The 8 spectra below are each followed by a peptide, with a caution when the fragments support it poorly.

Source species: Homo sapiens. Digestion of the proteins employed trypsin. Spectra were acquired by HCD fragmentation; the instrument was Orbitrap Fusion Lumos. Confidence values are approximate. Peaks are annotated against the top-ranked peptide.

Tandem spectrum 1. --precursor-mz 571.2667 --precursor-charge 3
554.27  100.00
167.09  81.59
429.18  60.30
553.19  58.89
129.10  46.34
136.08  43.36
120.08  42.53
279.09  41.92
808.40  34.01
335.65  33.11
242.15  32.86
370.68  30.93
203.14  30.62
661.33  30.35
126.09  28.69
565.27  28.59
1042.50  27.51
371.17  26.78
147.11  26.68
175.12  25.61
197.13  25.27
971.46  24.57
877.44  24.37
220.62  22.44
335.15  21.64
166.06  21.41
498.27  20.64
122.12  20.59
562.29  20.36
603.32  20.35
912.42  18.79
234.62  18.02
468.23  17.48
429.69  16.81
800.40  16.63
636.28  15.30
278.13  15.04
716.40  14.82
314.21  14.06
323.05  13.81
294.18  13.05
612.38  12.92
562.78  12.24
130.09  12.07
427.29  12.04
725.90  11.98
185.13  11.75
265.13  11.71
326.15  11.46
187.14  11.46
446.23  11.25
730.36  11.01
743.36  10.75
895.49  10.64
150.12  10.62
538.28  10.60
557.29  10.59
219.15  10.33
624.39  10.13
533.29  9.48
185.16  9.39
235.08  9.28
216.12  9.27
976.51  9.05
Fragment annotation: 120.08 is F immonium, 129.10 is y1-H2O, 130.09 is y1-NH3, 136.08 is Y immonium, 147.11 is y1, 234.62 is b4^2, 278.13 is b5^2, 294.18 is y2, 335.65 is b6^2, 371.17 is b7^2, 468.23 is b4, 498.27 is y4, 565.27 is p-H2O^3, 636.28 is b11^2, 661.33 is y5, 808.40 is y6, 971.46 is y7, 1042.50 is y8
What it could be: {"RSSHSN[Deamidated]AYFYGFFK": 0.85, "RSSHSNAYFYGFFK isolated at M+1": 0.10}
Mods: deamidation on N6; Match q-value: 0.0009; Protein's organism: Homo sapiens; Observed mass: 1710.778 Da

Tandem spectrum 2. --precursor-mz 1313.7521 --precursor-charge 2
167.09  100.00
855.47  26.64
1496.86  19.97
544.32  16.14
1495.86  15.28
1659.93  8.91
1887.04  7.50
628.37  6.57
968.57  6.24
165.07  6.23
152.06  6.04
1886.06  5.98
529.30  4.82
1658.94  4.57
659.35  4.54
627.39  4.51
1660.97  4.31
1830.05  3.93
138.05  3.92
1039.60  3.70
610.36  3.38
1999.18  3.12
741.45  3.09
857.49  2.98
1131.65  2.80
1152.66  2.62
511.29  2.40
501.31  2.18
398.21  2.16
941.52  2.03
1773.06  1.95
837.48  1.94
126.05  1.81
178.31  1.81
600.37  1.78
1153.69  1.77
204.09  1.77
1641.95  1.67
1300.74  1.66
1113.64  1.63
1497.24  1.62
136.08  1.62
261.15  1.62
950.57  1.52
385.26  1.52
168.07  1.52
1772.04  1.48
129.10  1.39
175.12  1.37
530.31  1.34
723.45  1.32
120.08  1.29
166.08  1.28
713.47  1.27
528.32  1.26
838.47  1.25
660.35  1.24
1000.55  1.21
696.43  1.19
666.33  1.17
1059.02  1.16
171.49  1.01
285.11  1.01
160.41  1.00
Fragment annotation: 120.08 is F immonium, 136.08 is Y immonium, 175.12 is y1, 398.21 is b5-H2O, 501.31 is a6, 511.29 is b6-H2O, 529.30 is b6, 544.32 is y6, 600.37 is a7, 610.36 is b7-H2O, 628.37 is b7, 659.35 is y7, 723.45 is b8-H2O, 741.45 is b8, 837.48 is b10-H2O, 855.47 is y9, 950.57 is b11-H2O, 968.57 is b11, 1039.60 is y11, 1113.64 is b12-H2O, 1131.65 is b12, 1152.66 is y12, 1495.86 is y15, 1496.86 is y15 isotope, 1658.94 is b17, 1659.93 is b17 isotope, 1772.04 is b18, 1886.06 is y19
What it could be: {"SGLTGLVIGGLYPVFLAIPVN[Deamidated]GGLAAR": 0.90}
Mods: deamidation on N21; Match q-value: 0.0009; Protein's organism: Homo sapiens; Observed mass: 2625.490 Da

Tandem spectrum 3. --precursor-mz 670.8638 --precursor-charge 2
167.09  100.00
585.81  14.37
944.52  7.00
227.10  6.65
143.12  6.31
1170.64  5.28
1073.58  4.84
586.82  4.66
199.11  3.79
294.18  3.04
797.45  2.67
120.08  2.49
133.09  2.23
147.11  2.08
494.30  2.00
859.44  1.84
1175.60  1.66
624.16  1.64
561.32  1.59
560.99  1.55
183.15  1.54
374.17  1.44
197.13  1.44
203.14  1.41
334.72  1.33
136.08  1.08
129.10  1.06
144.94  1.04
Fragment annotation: 120.08 is F immonium, 129.10 is y1-H2O, 143.12 is a2, 147.11 is y1, 294.18 is y2, 494.30 is y4, 585.81 is y9^2, 797.45 is y6, 944.52 is y7, 1073.58 is y8
What it could be: {"GIPEFW[Trp->Kynurenin]LTVFK": 0.85, "something else": 0.15}
Mods: oxidation to kynurenine on W6; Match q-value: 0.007; Protein's organism: Homo sapiens; Observed mass: 1339.713 Da

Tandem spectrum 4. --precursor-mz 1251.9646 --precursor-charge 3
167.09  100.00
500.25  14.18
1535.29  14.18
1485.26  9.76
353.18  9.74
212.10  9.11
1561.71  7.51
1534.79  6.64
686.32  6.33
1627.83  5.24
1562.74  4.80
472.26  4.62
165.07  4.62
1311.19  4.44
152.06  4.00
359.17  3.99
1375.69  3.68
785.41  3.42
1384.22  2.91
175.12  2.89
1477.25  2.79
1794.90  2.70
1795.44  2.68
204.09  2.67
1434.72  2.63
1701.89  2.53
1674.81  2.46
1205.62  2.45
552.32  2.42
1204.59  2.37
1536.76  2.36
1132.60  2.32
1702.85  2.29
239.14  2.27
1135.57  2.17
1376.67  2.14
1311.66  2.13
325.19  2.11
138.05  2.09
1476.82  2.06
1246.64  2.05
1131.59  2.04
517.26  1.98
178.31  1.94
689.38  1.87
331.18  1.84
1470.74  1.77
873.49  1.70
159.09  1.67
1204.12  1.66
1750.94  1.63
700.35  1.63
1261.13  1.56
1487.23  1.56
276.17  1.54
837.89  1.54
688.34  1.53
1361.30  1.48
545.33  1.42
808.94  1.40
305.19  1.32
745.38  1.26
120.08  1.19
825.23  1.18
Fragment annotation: 120.08 is F immonium, 159.09 is W immonium, 175.12 is y1, 239.14 is b2, 276.17 is y2, 325.19 is a3, 353.18 is b3, 359.17 is int. PNF, 472.26 is a4, 500.25 is b4, 552.32 is y4, 686.32 is b5, 688.34 is y11^2, 689.38 is y5, 745.38 is int. PNFWVT, 785.41 is b6, 837.89 is y14^2, 873.49 is y7, 1131.59 is y9, 1132.60 is y9 isotope, 1135.57 is y20^2, 1204.12 is y21^2, 1261.13 is y22^2, 1375.69 is y24-NH3^2, 1376.67 is b24^2, 1384.22 is y24^2, 1434.72 is y25^2, 1485.26 is y26^2, 1534.79 is y27^2, 1535.29 is y27^2 isotope, 1561.71 is y13, 1627.83 is y28^2, 1674.81 is y14
What it could be: {"[Formyl]-IPNFWVTTFVNHPQVSALLGEEDEEALHYLTR": 0.85, "something else": 0.15}
Mods: formylation on the N-terminus; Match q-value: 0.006; Protein's organism: Homo sapiens; Observed mass: 3752.872 Da

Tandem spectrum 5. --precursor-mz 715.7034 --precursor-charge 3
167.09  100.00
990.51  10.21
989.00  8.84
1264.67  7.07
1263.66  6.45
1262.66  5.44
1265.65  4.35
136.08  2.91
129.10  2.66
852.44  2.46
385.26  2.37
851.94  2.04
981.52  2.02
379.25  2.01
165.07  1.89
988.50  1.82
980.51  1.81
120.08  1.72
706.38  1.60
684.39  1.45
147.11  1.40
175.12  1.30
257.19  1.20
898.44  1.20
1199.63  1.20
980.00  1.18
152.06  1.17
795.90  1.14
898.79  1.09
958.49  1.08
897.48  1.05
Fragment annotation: nothing assigned
What it could be: unidentified
Observed mass: 2144.088 Da

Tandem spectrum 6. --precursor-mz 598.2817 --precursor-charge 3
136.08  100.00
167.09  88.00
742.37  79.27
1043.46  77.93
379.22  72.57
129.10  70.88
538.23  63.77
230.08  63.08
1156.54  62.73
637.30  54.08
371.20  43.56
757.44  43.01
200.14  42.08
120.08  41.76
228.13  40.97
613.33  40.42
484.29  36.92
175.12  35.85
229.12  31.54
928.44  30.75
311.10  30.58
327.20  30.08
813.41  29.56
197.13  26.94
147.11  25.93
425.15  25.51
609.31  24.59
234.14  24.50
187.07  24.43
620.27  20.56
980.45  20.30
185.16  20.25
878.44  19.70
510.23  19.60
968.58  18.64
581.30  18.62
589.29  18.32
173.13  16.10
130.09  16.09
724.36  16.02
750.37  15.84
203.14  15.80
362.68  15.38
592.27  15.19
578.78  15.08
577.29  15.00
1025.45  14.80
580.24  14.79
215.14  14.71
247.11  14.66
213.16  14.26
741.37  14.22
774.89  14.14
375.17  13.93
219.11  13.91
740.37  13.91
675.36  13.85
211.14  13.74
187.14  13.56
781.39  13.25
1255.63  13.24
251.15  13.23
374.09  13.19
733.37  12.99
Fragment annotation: 129.10 is y1-H2O, 130.09 is y1-NH3, 136.08 is Y immonium, 147.11 is y1, 185.16 is int. LV-CO, 187.07 is int. DA, 200.14 is int. NL-CO, 213.16 is int. LV, 228.13 is int. NL, 229.12 is int. LD, 234.14 is y2, 247.11 is b2-CH4SO, 251.15 is int. IH, 311.10 is b2, 327.20 is int. NLV, 362.68 is y6-H2O^2, 371.20 is y3, 375.17 is int. M[Oxidation]NL, 425.15 is b3, 484.29 is y4, 510.23 is a4, 538.23 is b4, 578.78 is y10^2, 592.27 is p-H2O^3, 609.31 is a5, 613.33 is y5, 620.27 is b5-NH3, 637.30 is b5, 724.36 is y6-H2O, 742.37 is y6, 813.41 is y7, 928.44 is y8, 980.45 is b8, 1025.45 is y9-H2O, 1043.46 is y9, 1156.54 is y10, 1255.63 is y11
What it could be: {"YM[Oxidation]NLVLDDAEEIHSK": 0.99}
Mods: oxidation on M2; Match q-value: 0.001; Protein's organism: Homo sapiens; Observed mass: 1791.823 Da

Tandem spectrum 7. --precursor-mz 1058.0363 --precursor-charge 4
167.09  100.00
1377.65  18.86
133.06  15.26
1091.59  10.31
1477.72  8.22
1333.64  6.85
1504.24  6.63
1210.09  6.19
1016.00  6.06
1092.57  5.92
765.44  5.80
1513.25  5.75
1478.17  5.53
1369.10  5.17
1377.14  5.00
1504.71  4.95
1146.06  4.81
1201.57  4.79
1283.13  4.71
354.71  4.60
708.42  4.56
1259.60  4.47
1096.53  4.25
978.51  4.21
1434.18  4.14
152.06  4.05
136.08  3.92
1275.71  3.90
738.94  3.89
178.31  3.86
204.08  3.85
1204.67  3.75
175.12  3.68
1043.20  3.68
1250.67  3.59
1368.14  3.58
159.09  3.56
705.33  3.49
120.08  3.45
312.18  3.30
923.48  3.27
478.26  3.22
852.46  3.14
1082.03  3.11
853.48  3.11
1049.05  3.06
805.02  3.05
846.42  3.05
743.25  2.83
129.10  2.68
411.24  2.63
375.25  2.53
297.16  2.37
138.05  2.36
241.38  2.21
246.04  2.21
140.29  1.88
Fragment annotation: 120.08 is F immonium, 136.08 is Y immonium, 159.09 is W immonium, 175.12 is y1, 312.18 is y2, 354.71 is y6^2, 411.24 is y3, 478.26 is b4, 708.42 is y6, 765.44 is y7, 852.46 is y8, 978.51 is b9, 1016.00 is y17^2, 1091.59 is b10, 1096.53 is y10, 1204.67 is b11, 1259.60 is y11, 1275.71 is b12, 1283.13 is y21^2, 1333.64 is y22^2, 1368.14 is y23-H2O^2, 1377.14 is y23^2, 1504.24 is y26-NH3^2
What it could be: {"KYSVWIGGSILASLSTFQQMWISKQEYDESGPSIVHR isolated at M+1": 0.80, "something else": 0.20}
Observed mass: 4228.116 Da (M+1 peak)

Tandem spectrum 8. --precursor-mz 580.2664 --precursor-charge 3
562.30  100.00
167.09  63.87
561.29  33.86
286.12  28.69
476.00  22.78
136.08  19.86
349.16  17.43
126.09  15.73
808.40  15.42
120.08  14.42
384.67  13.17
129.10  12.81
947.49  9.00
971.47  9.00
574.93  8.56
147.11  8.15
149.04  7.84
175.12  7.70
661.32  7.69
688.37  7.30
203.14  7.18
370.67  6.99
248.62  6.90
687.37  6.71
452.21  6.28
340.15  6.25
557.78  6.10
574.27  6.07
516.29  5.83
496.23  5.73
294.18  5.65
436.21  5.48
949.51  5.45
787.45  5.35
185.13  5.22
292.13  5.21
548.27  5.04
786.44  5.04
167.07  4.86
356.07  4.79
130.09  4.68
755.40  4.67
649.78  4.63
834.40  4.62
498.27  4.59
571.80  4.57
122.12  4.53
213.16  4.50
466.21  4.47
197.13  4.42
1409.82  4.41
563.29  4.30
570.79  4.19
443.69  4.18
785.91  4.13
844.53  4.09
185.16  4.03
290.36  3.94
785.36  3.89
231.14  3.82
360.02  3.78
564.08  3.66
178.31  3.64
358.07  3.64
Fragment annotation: 120.08 is F immonium, 129.10 is y1-H2O, 130.09 is y1-NH3, 136.08 is Y immonium, 147.11 is y1, 248.62 is b4^2, 292.13 is b5^2, 294.18 is y2, 340.15 is b6-H2O^2, 349.16 is b6^2, 384.67 is b7^2, 496.23 is b4, 498.27 is y4, 574.27 is p-H2O^3, 649.78 is b11^2, 808.40 is y6, 971.47 is y7
What it could be: {"[Formyl]-RSSHSNAYFYGFFK": 0.80, "something else": 0.20}
Observed mass: 1737.777 Da